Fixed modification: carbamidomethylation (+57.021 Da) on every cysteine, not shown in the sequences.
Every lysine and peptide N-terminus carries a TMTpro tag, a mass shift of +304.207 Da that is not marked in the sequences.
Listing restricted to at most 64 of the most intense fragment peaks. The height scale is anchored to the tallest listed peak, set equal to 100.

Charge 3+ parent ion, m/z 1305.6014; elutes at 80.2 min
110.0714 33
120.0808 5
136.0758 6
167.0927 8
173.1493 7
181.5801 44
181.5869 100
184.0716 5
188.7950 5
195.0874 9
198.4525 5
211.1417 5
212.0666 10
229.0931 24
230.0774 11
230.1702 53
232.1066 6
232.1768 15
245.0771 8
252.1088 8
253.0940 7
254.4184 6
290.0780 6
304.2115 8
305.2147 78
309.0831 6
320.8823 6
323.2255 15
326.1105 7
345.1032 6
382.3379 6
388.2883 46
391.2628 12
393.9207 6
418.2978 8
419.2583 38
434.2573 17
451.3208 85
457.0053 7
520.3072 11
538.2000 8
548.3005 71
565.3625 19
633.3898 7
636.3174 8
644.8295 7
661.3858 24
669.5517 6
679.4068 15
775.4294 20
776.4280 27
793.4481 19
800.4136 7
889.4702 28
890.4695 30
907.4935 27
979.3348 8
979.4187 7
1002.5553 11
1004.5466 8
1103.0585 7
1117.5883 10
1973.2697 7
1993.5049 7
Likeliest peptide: NEINNLDS[+79.9663]FQIGHDNNNNNDNNINNNNK, probability 90%
Chemical formula: C144[13C]14H247N48[15N]4O62P
Theoretical neutral mass: 3913.7862 Da
Matched intensity: 55%
Protein match: Putative histone-lysine N-methyltransferase 1 (SET1, C6KTD2)
Location: 1940-1967
Protein's organism: Plasmodium falciparum
Stretches of unproven order: S8-I23
Assigned peaks:
- 451.3208: y1
- 305.2147: intact tag
- 548.3005: b2
- 419.2583: b1
- 110.0714: H immonium
- 890.4695: y5-NH3
- 889.4702: b5
- 907.4935: y5
- 776.4280: y4-NH3
- 229.0931: internal NN
- 661.3858: b3
- 775.4294: b4
- 793.4481: y4
- 565.3625: y2
- 679.4068: y3
- 391.2628: a1
- 520.3072: a2
- 1002.5553: b6
- 230.0774: internal DN
- 1117.5883: b7
- 195.0874: internal GH
- 167.0927: internal GH-CO
- 253.0940: internal HD
- 633.3898: a3
- 120.0808: F immonium

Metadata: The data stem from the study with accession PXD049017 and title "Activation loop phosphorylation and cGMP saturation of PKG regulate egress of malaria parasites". The specimen is from Plasmodium falciparum 3D7. The study examines how stimulation loop phosphorylation (T695) and cGMP binding regulate the Plasmodium falciparum cGMP-dependent protein kinase PKG during egress. Schizonts from a PKG-GFP control line and rapamycin-treated T695A and T695E mutant lines were synchronised with compound 2, released for 15 minutes, and profiled by TMTpro 18-plex phosphoproteomics. All conditions are mixed in each run. Experimental condition: strain: 3D7; material: schizonts; treatment: compound 2 for 2 h then washout for 15 min; extract: phosphopeptides (SMOAC TiO2 and Fe-NTA), high pH reversed-phase fraction; tmt mix: PKG-GFP control, pkg T695A and pkg T695E lines (rapamycin treated), 3 biological x 2 technical replicates; fraction: 4. The proteins had been digested by trypsin. Spectra were recorded on Orbitrap Eclipse using HCD fragmentation.